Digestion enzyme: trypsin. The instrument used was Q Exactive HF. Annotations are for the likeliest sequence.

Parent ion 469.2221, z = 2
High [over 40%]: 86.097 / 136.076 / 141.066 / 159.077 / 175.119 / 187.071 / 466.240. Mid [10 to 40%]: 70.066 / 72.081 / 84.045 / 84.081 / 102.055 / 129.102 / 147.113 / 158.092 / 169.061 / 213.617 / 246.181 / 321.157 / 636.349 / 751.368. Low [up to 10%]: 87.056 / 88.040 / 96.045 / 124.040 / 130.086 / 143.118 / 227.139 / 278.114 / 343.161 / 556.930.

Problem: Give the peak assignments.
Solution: y1 +R = 175.119 | y4 +GAY = 466.240 | y6 +GI = 636.349 | y7 +D = 751.368 | b2 +GE = 187.071 | y1-NH3 = 158.092 | y2-NH3 = 321.157 | b2-H2O = 169.061 | a2 = 159.077 | int(DGIG) = 343.161 | imm E-H2O = 84.045 | imm L/I = 86.097 | imm D = 88.040 | imm E = 102.055 | imm Y = 136.076

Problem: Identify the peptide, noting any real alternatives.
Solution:
1. GEDGIGAYR (confidence 98%)

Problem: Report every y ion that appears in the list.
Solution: y1, y4, y6 and y7.

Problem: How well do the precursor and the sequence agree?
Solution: The error is -0.5 ppm, given a calculated m/z of 469.2223.

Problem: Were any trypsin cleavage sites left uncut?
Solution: No, none.

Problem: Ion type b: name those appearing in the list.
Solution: b2.